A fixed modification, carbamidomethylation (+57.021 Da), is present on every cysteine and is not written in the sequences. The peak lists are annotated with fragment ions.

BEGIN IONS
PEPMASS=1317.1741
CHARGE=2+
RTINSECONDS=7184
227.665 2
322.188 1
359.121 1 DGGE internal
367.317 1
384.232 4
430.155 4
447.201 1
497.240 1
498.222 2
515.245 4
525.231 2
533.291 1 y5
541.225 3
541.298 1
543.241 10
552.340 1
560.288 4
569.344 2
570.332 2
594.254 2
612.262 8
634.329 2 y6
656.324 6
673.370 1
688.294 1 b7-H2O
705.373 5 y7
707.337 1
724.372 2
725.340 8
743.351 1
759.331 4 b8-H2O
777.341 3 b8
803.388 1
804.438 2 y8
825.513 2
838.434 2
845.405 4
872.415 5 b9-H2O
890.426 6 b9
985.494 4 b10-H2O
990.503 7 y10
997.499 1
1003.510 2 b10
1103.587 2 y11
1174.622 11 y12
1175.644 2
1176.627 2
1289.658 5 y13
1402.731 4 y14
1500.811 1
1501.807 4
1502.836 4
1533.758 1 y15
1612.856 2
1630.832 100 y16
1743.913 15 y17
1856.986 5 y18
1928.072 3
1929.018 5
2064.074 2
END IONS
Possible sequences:
- FSLDGGEALIPMLDALGEVATGMGLR | secure
Mods: none
Chemical formula: C115H189N29O37S2
Theoretical neutral mass: 2632.3241 Da
Error: +3.6 ppm
Explained intensity: 63%
Bond coverage: 13 of 25
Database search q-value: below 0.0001
Protein match: oxoglutarate dehydrogenase (succinyl-transferring) (sucA, Q1CZK3)
Observed mass: 2632.334 Da
Residues the ladder does not order: F1-A8, G17-E18, G22-R26

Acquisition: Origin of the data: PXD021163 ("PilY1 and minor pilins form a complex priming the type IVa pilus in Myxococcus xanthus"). The sample under study is from Myxococcus xanthus DK 1622. The sample: strain: DK1622 derivative. The sample was digested using trypsin. Instrument | Q Exactive.